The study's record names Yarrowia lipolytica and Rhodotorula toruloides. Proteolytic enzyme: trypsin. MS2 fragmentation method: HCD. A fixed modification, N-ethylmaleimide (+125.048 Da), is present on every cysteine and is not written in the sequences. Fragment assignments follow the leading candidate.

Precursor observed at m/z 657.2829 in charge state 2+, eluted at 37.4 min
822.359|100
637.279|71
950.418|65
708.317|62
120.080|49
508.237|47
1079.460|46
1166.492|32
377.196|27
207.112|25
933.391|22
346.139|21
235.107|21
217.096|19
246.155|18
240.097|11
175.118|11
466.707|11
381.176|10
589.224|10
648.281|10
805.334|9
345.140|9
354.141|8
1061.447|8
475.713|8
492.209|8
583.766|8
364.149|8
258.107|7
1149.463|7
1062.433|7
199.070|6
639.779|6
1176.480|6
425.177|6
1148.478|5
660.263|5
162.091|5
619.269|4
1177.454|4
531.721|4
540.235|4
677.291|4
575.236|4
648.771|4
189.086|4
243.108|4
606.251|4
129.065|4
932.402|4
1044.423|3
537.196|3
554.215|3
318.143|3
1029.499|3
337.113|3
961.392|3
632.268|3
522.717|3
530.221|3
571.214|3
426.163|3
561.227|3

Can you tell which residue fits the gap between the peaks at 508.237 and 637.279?
Peak-to-peak difference 129.042; matches glutamate (E), residue mass 129.043.

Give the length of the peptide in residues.
Residues: 11.

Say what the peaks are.
822.359 → y7+
637.279 → y5+
950.418 → y8+
708.317 → y6+
120.080 → immonium F
508.237 → y4+
1079.460 → y9+
1166.492 → y10+
377.196 → y3+
207.112 → a2+
933.391 → y8-NH3+
346.139 → b3-H2O+
235.107 → b2+
217.096 → b2-H2O+
246.155 → y2+
240.097 → internal EQ-H2O
175.118 → y1+
466.707 → y8-H2O++
589.224 → b5-NH3+
648.281 → parent-H2O++
805.334 → y7-NH3+
345.140 → internal SEQ
1061.447 → y9-H2O+
475.713 → y8++
492.209 → b4+
364.149 → b3+
258.107 → internal EQ
1149.463 → y10-NH3+
1062.433 → y9-NH3+
1148.478 → y10-H2O+
660.263 → b6-NH3+
619.269 → y5-H2O+
531.721 → y9-NH3++
540.235 → y9++
677.291 → b6+
575.236 → y10-NH3++
648.771 → parent-NH3++
243.108 → internal QN
606.251 → b5+
932.402 → y8-H2O+

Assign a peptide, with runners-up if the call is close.
FSEQNAEMMAR
Certainty: 0.99